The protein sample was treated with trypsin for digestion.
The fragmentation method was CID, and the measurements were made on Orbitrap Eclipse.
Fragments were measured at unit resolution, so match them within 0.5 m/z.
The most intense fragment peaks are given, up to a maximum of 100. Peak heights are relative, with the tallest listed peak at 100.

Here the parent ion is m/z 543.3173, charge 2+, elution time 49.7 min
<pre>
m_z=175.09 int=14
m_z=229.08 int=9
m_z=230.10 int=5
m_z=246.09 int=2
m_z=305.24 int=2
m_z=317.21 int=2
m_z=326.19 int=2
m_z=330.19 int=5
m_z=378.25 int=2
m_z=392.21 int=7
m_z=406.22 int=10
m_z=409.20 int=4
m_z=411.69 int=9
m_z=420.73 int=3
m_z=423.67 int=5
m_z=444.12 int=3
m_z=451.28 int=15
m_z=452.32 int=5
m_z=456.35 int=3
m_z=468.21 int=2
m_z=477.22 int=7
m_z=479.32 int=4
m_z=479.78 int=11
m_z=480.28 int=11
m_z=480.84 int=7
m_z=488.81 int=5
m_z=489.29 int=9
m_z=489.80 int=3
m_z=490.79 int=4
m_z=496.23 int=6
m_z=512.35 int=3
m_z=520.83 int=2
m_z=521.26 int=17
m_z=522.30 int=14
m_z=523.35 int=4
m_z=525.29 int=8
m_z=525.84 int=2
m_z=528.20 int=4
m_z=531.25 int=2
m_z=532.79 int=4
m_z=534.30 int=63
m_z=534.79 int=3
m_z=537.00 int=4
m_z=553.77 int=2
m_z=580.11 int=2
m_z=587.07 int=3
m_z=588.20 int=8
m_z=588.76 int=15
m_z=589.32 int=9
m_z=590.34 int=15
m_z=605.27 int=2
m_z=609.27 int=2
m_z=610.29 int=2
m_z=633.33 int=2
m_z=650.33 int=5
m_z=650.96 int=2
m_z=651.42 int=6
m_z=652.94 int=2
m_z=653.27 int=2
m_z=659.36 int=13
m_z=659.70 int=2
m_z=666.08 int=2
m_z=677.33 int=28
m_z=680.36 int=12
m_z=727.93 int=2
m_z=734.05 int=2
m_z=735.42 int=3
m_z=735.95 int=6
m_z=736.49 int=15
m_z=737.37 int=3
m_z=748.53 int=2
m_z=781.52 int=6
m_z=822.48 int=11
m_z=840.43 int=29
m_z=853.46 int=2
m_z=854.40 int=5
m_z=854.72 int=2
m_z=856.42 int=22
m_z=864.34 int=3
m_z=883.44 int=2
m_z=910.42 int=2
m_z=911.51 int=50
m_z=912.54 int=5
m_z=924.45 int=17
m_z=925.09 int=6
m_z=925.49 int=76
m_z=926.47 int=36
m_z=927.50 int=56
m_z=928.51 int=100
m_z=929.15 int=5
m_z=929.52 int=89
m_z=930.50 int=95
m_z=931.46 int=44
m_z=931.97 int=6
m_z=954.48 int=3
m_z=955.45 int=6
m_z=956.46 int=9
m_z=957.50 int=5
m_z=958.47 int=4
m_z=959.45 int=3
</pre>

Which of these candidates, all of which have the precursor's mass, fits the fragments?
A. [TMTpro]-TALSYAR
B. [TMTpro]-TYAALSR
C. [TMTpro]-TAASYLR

A
The number of matched b and y ions is 13 for A, 4 for B and 8 for C.

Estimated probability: 0.99
Ions assigned: 175.09 is y1 | 229.08 is y2-NH3 | 246.09 is y2 | 378.25 is a1 | 392.21 is y3-NH3 | 406.22 is b1 | 409.20 is y3 | 477.22 is b2 | 496.23 is y4 | 534.30 is precursor-H2O^2 | 590.34 is b3 | 609.27 is y5 | 659.36 is b4-H2O | 677.33 is b4 | 680.36 is y6 | 822.48 is b5-H2O | 840.43 is b5 | 911.51 is b6 | 912.54 is b6 iso1